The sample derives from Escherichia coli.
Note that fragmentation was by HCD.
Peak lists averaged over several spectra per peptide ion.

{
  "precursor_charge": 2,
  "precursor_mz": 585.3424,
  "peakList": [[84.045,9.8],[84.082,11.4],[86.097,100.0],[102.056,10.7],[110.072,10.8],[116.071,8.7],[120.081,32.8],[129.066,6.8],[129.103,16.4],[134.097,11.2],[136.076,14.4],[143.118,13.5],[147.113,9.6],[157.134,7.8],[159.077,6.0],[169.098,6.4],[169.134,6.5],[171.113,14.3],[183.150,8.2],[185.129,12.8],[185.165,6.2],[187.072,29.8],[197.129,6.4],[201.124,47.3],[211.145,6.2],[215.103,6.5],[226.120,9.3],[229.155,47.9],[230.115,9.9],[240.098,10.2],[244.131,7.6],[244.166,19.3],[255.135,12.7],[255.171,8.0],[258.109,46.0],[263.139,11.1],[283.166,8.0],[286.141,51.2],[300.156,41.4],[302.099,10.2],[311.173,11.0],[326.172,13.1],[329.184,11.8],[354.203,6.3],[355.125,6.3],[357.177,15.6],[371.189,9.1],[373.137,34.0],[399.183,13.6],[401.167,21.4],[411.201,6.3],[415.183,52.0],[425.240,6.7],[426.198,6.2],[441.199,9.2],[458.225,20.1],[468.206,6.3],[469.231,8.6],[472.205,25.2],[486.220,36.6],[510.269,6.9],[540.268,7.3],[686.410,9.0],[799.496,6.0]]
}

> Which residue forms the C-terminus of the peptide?
Lysine, symbol K.

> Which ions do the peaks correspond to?
147.113 → y1
244.166 → y2
686.410 → y6
799.496 → y7
258.109 → b2
371.189 → b3
129.103 → y1-H2O
240.098 → b2-H2O
102.056 → a1
230.115 → a2
326.172 → int(DLP)
84.045 → immonium E-H2O
84.082 → immonium K-NH3
86.097 → immonium L/I

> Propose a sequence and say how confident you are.
EQIITLDLPK
Assignment confidence: confident

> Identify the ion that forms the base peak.
m/z 86.097: immonium L/I, the immonium ion of leucine or isoleucine.